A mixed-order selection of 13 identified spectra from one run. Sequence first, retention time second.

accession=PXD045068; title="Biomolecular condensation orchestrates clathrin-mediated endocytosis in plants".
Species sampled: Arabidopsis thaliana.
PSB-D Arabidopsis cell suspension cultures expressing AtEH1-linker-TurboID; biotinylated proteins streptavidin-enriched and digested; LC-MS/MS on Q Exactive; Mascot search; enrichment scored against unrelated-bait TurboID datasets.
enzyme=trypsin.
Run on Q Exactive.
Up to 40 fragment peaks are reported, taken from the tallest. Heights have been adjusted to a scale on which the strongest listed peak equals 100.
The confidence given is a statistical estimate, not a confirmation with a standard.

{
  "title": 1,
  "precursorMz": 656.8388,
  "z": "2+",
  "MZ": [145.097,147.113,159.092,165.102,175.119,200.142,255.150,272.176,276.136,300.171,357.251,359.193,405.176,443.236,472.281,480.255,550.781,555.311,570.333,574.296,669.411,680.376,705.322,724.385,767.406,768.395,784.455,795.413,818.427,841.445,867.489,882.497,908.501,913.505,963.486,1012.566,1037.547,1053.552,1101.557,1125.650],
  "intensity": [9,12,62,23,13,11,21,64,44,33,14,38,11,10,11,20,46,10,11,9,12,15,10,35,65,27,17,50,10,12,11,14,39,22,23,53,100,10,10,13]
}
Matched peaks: y1 +R 175.119 | y4 +YAA 480.255 | y6 +MI 724.385 | y7 +A 795.413 | y8 +L 908.501 | y9 +E 1037.547 | b2 +FQ 276.136 | b3 +E 405.176 | y3-NH3 300.171 | y10-H2O++ 574.296
Likeliest peptide: FQELAMIYAAR
Confidence: high
tR = 36.9 min

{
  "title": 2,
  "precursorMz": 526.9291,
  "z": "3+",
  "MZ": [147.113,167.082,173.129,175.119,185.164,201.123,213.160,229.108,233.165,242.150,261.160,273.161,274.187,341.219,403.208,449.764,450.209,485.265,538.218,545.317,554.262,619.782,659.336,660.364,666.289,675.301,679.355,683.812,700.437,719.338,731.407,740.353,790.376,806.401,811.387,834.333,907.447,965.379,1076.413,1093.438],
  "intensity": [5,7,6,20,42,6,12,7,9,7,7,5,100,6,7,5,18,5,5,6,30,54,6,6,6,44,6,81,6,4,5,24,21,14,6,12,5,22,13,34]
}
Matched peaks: y1 +R 175.119 | y2 +V 274.187 | y4 +RD 545.317 | y4++ 273.161 | y9++ 554.262 | y10++ +M 619.782 | y11++ +Q 683.812 | y12++ +L 740.353 | b2 +VL 213.160 | b3 +Q 341.219 | y6-NH3 790.376 | y11-NH3++ 675.301 | a2 185.164 | int LQ 242.150
Likeliest peptide: VLQMGNEFDRDVR
Confidence: high
tR = 29.1 min

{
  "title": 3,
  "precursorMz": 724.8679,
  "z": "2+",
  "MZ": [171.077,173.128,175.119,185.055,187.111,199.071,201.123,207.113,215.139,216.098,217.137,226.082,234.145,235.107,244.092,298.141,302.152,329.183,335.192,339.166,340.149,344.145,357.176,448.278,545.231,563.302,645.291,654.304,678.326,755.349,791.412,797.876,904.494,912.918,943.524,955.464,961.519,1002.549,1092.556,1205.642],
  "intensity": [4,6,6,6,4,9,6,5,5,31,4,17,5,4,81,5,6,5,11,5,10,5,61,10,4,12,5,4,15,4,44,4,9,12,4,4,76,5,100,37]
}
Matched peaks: y2 +SK 234.145 | y3 +T 335.192 | y4 +L 448.278 | y5 +D 563.302 | y6 +D 678.326 | y7 +L 791.412 | y8 +I 904.494 | y9 +G 961.519 | y10 +M 1092.556 | y11 +I 1205.642 | b2 +NE 244.092 | b3 +I 357.176 | b5 +MG 545.231 | b2-H2O 226.082 | b3-H2O 339.166 | b3-NH3 340.149 | a2 216.098 | a3 329.183 | int LT 215.139 | int IMG 302.152 | int LDD 344.145
Likeliest peptide: NEIMGILDDLTSK
Confidence: high
tR = 45.9 min

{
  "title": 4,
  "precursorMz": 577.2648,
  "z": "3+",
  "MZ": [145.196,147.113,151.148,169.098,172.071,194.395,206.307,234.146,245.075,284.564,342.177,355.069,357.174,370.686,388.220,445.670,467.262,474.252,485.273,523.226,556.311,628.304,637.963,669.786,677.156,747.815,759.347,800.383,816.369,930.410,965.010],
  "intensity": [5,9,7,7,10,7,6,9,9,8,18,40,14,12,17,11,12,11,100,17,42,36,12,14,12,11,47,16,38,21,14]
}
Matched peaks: y1 +K 147.113 | y2 +S 234.146 | y4 +PG 388.220 | y5 +P 485.273 | y6 +A 556.311 | y8 +DE 800.383 | b6 628.304 | b7 +M 759.347 | b8 +G 816.369 | b9 +N 930.410 | b10++ +D 523.226 | y5-H2O 467.262 | int AP 169.098 | int GN 172.071
Likeliest peptide: VGREDAMGNDEAPPGSK
Confidence: high
tR = 21.1 min

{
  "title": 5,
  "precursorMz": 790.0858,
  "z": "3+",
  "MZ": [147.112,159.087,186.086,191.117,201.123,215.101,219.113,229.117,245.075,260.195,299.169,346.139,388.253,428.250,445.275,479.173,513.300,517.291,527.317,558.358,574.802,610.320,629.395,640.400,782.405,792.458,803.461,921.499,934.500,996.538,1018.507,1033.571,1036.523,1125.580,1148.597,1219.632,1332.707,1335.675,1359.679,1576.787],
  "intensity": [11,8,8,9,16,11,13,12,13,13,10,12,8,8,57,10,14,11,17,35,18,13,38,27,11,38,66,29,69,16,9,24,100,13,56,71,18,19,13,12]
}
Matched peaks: y1 +K 147.112 | y2 +L 260.195 | y3 +Q 388.253 | y4 +G 445.275 | y5 +I 558.358 | y6 +A 629.395 | y7 +Y 792.458 | y8 +E 921.499 | y9 +D 1036.523 | y12 +DAI 1335.675 | b4 428.250 | b5 +V 527.317 | b6 +L 640.400 | b7 +Y 803.461 | b8 +M 934.500 | b9 +V 1033.571 | b9++ 517.291 | b10 +D 1148.597 | b10++ 574.802 | b11 +A 1219.632 | b11++ 610.320 | b12 +I 1332.707 | b14 +DE 1576.787 | y9-H2O 1018.507 | int GQ 186.086 | int EV-CO 201.123 | int VD 215.101 | int EV 229.117 | int DE 245.075 | int IGQ 299.169 | int MVD 346.139 | int DEYA 479.173
Likeliest peptide: KGIEVLYMVDAIDEYAIGQLK
Confidence: high
Further peaks fit a co-eluting peptide: FASFETIVEMIYK [z=2] - b2 219.113 | y6 782.405 | y8 996.538 | y9 1125.580 | y11 1359.679
tR = 49.9 min

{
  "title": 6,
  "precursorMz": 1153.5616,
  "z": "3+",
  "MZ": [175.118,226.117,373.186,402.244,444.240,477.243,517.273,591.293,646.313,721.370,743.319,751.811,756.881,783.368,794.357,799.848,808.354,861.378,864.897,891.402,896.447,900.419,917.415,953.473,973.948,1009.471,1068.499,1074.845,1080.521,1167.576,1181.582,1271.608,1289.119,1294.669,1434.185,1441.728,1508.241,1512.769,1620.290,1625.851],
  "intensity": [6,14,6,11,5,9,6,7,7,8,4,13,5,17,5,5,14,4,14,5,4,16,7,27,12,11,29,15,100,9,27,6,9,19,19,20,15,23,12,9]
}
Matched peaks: y1 +R 175.118 | y3 +LN 402.244 | y4 +D 517.273 | y5 +E 646.313 | y6 +H 783.368 | y7 +L 896.447 | y8 +G 953.473 | y8++ 477.243 | y9 +D 1068.499 | y10 +L 1181.582 | y11 +L 1294.669 | y12 +F 1441.728 | y12++ 721.370 | y13 +A 1512.769 | y13++ 756.881 | y14 +L 1625.851 | y22++ 1289.119 | y26++ 1508.241 | b5 591.293 | b16++ 917.415 | b17++ +L 973.948 | b18++ +A 1009.471 | int PQ 226.117 | int PQF 373.186
Likeliest peptide: FAPQFSGFNQHDSQELLAFLLDGLHEDLNR
Confidence: high
tR = 51.7 min

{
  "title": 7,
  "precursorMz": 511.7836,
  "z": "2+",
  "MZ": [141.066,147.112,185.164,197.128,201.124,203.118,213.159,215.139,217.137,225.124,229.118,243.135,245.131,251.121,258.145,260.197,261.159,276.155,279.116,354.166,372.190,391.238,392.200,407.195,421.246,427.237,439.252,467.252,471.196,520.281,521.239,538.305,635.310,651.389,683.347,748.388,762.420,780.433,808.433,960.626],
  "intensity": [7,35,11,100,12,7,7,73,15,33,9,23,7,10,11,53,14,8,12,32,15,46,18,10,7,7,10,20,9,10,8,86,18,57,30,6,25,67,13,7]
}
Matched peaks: y1 +K 147.112 | y2 +L 260.197 | y3 +M 391.238 | y4 +F 538.305 | y5 +L 651.389 | y6 +E 780.433 | b2 +EL 243.135 | y6-H2O 762.420 | b2-H2O 225.124 | b3-H2O 354.166 | b4-H2O 467.252 | a2 215.139 | int ML-CO 217.137 | int ML 245.131 | int FM-CO 251.121 | int LF 261.159 | int FM 279.116 | int LFM 392.200 | int ELFM 521.239
Likeliest peptide: ELELFMLK
Confidence: high
Further peaks fit a co-eluting peptide: VIHGFEVLDIMEK [z=3] - b2 213.159 | y2 276.155 | y3 407.195 | y4 520.281 | y5 635.310 | b6 683.347 | y6 748.388
tR = 40.7 min

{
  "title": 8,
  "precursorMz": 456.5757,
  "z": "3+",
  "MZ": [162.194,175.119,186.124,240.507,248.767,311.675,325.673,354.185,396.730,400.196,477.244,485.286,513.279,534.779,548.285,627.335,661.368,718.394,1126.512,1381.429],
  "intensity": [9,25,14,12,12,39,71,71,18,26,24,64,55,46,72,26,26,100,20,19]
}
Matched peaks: y1 +R 175.119 | y4 +STN 477.244 | y5 +A 548.285 | y6 +L 661.368 | y7 +G 718.394 | b3 +REN 400.196 | b4 +L 513.279 | b5++ +H 325.673 | b6++ +G 354.185 | a4 485.286
Likeliest peptide: RENLHGLASTNR
Confidence: high
tR = 20.5 min

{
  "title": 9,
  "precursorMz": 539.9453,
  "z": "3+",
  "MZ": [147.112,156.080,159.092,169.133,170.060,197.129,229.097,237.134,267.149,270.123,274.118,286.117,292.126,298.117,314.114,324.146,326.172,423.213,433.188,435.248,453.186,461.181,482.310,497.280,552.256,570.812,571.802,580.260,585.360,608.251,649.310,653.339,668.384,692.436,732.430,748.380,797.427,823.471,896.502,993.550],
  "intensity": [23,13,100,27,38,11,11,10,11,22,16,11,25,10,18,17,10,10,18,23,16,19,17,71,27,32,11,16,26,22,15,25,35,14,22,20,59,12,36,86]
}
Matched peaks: y1 +K 147.112 | y4 +HVV 482.310 | y5 +W 668.384 | y6 +E 797.427 | y7 +V 896.502 | y8 +P 993.550 | y8++ 497.280 | y9++ +F 570.812 | b2 +WS 274.118 | int PV-CO 169.133 | int PV 197.129 | int HV 237.134 | int SGF 292.126 | int WH 324.146 | int PVE 326.172 | int WHV 423.213 | int EWH 453.186 | int VEWH 552.256 | int PVEWH 649.310 | int PVEWHV 748.380 | immonium W 159.092
Likeliest peptide: WSGFFPVEWHVVK
Confidence: high
tR = 43.2 min

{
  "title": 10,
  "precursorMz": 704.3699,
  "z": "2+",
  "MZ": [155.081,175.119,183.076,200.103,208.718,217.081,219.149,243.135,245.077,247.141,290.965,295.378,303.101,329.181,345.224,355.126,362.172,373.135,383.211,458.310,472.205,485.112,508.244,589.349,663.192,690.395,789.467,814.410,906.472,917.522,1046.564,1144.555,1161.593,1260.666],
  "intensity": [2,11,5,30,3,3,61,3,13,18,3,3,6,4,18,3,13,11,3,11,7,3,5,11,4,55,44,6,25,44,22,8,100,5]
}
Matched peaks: y1 +R 175.119 | y3 +GL 345.224 | y4 +I 458.310 | y5 +M 589.349 | y6 +T 690.395 | y7 +V 789.467 | y8 +Q 917.522 | y9 +E 1046.564 | y10 +D 1161.593 | y11 +V 1260.666 | b2 +FV 247.141 | b3 +D 362.172 | y10-NH3 1144.555 | a2 219.149 | int DE-CO 217.081 | int DE 245.077 | int QVT 329.181 | int DEQ-H2O 355.126 | int DEQ 373.135 | int VDEQ 472.205
Likeliest peptide: FVDEQVTMIGLR
Confidence: high
tR = 35.7 min

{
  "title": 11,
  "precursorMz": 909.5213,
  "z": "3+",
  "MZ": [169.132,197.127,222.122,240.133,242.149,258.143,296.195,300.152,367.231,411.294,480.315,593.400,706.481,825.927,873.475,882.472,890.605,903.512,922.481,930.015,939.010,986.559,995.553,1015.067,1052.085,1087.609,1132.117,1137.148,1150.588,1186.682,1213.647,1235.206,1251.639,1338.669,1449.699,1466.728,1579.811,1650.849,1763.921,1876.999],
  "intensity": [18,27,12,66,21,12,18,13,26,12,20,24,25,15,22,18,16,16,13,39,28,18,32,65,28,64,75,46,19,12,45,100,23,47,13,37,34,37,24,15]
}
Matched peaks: y7 922.481 | y9 +VE 1150.588 | y10 +T 1251.639 | y11 +S 1338.669 | y12 +Q 1466.728 | y13 +L 1579.811 | y14 +A 1650.849 | y14++ 825.927 | y15 +L 1763.921 | y15++ 882.472 | y16 +L 1876.999 | y16++ 939.010 | y17++ +L 995.553 | y18++ +I 1052.085 | y19++ +A 1087.609 | y20++ +V 1137.148 | y21++ +V 1186.682 | y22++ +P 1235.206 | b2 +EK 258.143 | y12-NH3 1449.699 | b2-H2O 240.133 | prec-H2O+++ 903.512 | int PV-CO 169.132 | int PV 197.127 | int LQ 242.149 | int PVV 296.195 | int PVVA 367.231 | int AILL 411.294 | int PVVAI 480.315 | int PVVAIL 593.400
Likeliest peptide: EKPVVAILLLALQSTVEFEKELEK
Confidence: high
tR = 52.7 min

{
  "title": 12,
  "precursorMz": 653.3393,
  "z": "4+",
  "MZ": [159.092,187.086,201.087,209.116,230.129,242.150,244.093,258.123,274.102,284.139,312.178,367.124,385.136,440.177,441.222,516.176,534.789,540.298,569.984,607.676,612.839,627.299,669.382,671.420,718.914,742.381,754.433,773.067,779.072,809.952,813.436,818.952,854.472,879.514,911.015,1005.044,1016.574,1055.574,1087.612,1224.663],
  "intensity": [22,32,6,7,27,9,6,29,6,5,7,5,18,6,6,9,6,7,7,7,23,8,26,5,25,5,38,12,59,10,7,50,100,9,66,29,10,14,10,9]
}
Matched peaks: y6 671.420 | y8 +AH 879.514 | y9 +H 1016.574 | y10 +A 1087.612 | y11 +H 1224.663 | y11++ 612.839 | y12++ +L 669.382 | y13++ +V 718.914 | y14++ +A 754.433 | y15++ +E 818.952 | y16++ +A 854.472 | y16+++ 569.984 | y17++ +L 911.015 | y17+++ 607.676 | y19++ +GM 1005.044 | y20++ +T 1055.574 | b2 +AW 258.123 | y15-H2O++ 809.952 | a2 230.129 | int AE 201.087 | int QD 244.093 | int DTG 274.102 | immonium W 159.092
Likeliest peptide: AWQDTGMLAEAVLHAHAHGRPTLK
Confidence: high
tR = 37.8 min

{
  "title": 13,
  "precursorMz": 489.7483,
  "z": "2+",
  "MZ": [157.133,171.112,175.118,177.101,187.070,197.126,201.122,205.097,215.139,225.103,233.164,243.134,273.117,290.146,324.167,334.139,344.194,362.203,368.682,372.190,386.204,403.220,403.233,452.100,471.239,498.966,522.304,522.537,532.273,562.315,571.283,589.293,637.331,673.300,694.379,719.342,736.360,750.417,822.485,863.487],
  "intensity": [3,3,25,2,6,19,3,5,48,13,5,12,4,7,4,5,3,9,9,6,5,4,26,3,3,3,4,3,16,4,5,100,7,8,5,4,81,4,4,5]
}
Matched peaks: y1 +R 175.118 | y2 +D 290.146 | y3 +L 403.233 | y4 +E 532.273 | y5 +G 589.293 | y6 +F 736.360 | y6++ 368.682 | b2 +EL 243.134 | y2-NH3 273.117 | y3-NH3 386.204 | y5-H2O 571.283 | y6-NH3 719.342 | b3-H2O 372.190 | a2 215.139 | a3 362.203 | int FG-CO 177.101 | int GE 187.070 | int FG 205.097 | int FGE 334.139
Likeliest peptide: ELFGELDR
Confidence: high
tR = 30.7 min